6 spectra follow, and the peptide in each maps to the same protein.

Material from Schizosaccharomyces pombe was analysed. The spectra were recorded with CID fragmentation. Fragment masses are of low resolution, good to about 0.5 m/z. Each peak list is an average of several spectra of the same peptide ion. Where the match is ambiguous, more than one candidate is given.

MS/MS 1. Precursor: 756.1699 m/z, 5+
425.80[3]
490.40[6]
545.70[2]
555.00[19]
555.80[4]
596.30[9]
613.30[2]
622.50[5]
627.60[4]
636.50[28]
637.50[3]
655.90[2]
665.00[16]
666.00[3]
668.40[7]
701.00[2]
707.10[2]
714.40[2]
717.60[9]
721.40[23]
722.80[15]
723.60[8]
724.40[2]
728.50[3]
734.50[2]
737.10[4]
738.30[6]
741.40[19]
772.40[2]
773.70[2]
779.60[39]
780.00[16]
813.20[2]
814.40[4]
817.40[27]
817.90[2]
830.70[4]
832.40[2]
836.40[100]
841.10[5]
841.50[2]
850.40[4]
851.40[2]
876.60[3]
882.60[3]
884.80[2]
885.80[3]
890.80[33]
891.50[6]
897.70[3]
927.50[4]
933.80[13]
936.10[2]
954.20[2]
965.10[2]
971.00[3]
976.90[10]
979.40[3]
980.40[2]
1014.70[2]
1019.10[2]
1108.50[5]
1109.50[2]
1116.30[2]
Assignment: THVHDFIEEYGLDANELIHVPSIQHPGHWETR
Probability correct: 0.99
Fragment annotation:
m/z 555.00: b_9(2+)
m/z 636.50: b_10(2+) or y_16(3+)
m/z 665.00: b_11(2+)
m/z 717.60: y_18(3+)
m/z 721.40: b_12(2+)
m/z 722.80: y_12(2+)
m/z 728.50: y_5
m/z 741.40: y_19(3+)
m/z 779.60: y_20(3+)
m/z 817.40: y_21(3+)
m/z 836.40: y_22(3+)
m/z 850.40: b_7
m/z 851.40: b_7 iso1
m/z 882.60: y_7
m/z 890.80: y_23(3+)
m/z 933.80: y_24(3+)
m/z 976.90: y_25(3+)
m/z 979.40: b_8
m/z 980.40: b_8 iso1
m/z 1108.50: b_9
m/z 1109.50: b_9 iso1

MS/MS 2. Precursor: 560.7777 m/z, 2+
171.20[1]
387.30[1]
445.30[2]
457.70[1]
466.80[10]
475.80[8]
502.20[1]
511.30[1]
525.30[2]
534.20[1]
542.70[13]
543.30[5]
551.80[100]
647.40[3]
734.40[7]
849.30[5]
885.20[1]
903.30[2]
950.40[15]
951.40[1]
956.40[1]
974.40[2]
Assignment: VATDSSDQVAK
Probability correct: 0.99
Fragment annotation:
m/z 445.30: y_4
m/z 466.80: y_9-H2O(2+)
m/z 475.80: y_9(2+)
m/z 551.80: prec-H2O(2+)
m/z 647.40: y_6
m/z 734.40: y_7
m/z 849.30: y_8
m/z 950.40: y_9
m/z 951.40: y_9 iso1
m/z 974.40: b_10

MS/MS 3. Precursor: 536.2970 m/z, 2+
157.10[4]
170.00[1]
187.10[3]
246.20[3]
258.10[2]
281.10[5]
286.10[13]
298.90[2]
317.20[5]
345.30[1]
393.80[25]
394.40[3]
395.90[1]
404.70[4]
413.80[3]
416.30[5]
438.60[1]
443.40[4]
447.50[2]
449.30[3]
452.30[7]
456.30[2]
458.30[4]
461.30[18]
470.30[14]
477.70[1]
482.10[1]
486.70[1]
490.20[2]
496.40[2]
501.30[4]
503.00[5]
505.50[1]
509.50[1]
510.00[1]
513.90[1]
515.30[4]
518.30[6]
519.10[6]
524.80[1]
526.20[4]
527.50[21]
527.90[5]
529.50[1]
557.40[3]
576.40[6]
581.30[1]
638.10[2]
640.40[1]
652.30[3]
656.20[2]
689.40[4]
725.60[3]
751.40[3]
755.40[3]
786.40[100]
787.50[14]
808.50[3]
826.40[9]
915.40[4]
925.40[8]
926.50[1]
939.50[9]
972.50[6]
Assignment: VGEPLC(+57.02)VAVK
Probability correct: 0.99
Fragment annotation:
m/z 157.10: b_2
m/z 246.20: y_2
m/z 286.10: b_3
m/z 317.20: y_3
m/z 393.80: y_7(2+)
m/z 416.30: y_4
m/z 458.30: y_8(2+)
m/z 496.40: b_5
m/z 527.50: prec-H2O(2+)
m/z 576.40: y_5
m/z 689.40: y_6
m/z 755.40: b_7
m/z 786.40: y_7
m/z 787.50: y_7 iso1
m/z 808.50: b_8-H2O
m/z 826.40: b_8
m/z 915.40: y_8
m/z 925.40: b_9
m/z 926.50: b_9 iso1
m/z 972.50: y_9

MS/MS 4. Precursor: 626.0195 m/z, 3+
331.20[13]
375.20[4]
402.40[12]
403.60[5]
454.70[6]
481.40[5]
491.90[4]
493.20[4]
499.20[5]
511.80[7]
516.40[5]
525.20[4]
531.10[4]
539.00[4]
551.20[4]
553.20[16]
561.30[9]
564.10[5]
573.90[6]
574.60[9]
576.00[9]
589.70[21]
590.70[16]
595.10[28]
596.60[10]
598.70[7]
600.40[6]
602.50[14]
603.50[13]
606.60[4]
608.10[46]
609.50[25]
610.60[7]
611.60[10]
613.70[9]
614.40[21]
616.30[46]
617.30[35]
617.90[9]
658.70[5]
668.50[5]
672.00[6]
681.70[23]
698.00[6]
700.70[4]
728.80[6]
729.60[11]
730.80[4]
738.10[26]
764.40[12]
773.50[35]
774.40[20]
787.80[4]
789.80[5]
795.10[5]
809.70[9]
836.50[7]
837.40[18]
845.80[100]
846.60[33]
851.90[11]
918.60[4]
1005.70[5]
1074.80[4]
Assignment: SVAFRPLFDNLTLAGVR
Probability correct: 0.99
Fragment annotation:
m/z 331.20: y_3
m/z 402.40: y_4
m/z 553.20: y_10(2+)
m/z 561.30: b_5
m/z 574.60: b_10(2+)
m/z 616.30: y_6
m/z 681.70: b_12(2+)
m/z 729.60: y_7
m/z 738.10: b_13(2+)
m/z 773.50: b_14(2+)
m/z 845.80: y_15(2+)
m/z 851.90: b_16(2+)
m/z 918.60: b_8

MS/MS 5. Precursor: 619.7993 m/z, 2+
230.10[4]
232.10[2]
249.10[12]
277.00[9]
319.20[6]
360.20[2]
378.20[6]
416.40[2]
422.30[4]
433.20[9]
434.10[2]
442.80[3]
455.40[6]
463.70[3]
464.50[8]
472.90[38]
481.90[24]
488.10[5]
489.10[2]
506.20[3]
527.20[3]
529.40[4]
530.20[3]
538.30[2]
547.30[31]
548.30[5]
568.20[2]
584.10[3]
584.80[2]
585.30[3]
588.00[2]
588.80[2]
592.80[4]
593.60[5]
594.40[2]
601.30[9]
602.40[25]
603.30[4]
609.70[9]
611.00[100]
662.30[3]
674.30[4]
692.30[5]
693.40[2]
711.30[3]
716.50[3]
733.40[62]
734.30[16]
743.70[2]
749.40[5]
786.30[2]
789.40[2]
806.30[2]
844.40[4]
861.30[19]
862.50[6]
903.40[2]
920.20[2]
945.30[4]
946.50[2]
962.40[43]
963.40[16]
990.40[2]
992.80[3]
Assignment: YLTQWNNSGR
Probability correct: 0.99
Fragment annotation:
m/z 232.10: y_2
m/z 249.10: a_2
m/z 277.00: b_2
m/z 319.20: y_3
m/z 360.20: b_3-H2O
m/z 378.20: b_3
m/z 433.20: y_4
m/z 434.10: y_4 iso1
m/z 472.90: y_8-H2O(2+)
m/z 481.90: y_8(2+)
m/z 506.20: b_4
m/z 538.30: y_9(2+)
m/z 547.30: y_5
m/z 548.30: y_5 iso1
m/z 611.00: prec-H2O(2+)
m/z 674.30: b_5-H2O
m/z 692.30: b_5
m/z 693.40: b_5 iso1
m/z 733.40: y_6
m/z 734.30: y_6 iso1
m/z 789.40: b_6-NH3
m/z 806.30: b_6
m/z 844.40: y_7-NH3
m/z 861.30: y_7
m/z 903.40: b_7-NH3
m/z 962.40: y_8
m/z 963.40: y_8 iso1
m/z 990.40: b_8-NH3

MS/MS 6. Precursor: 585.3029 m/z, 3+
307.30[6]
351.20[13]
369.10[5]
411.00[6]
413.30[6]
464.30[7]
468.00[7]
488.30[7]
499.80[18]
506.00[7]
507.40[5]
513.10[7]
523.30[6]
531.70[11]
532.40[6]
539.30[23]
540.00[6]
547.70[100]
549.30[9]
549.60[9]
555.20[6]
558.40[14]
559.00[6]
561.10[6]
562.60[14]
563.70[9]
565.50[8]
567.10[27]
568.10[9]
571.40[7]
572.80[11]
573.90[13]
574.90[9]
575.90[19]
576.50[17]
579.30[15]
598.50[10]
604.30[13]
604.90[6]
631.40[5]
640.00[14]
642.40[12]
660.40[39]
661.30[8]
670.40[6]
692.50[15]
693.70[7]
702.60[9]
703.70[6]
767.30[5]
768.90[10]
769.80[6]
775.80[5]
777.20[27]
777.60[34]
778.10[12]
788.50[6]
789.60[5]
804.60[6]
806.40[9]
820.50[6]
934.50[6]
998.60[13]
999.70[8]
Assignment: TVFQALC(+57.02)QNIDIFGK
Probability correct: 0.99
Fragment annotation:
m/z 351.20: y_3
m/z 464.30: y_4
m/z 468.00: y_8(2+)
m/z 531.70: b_9(2+)
m/z 547.70: y_9(2+)
m/z 579.30: y_5
m/z 604.30: y_10(2+)
m/z 640.00: y_11(2+)
m/z 642.40: b_6-H2O
m/z 660.40: b_6
m/z 661.30: b_6 iso1
m/z 692.50: y_6
m/z 702.60: b_12(2+)
m/z 777.60: y_13(2+)
m/z 788.50: y_7-H2O
m/z 804.60: b_14(2+)
m/z 806.40: y_7
m/z 820.50: b_7
m/z 934.50: y_8

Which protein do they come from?
Probable sulfite reductase [NADPH] flavoprotein component (SPCC584.01c, Q09878).

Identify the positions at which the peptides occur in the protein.
VATDSSDQVAK (2-12), YLTQWNNSGR (43-52), SVAFRPLFDNLTLAGVR (395-411), THVHDFIEEYGLDANELIHVPSIQHPGHWETR (673-704), TVFQALCQNIDIFGK (705-719), VGEPLCVAVK (836-845).

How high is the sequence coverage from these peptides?
95 out of 1006 residues (9%).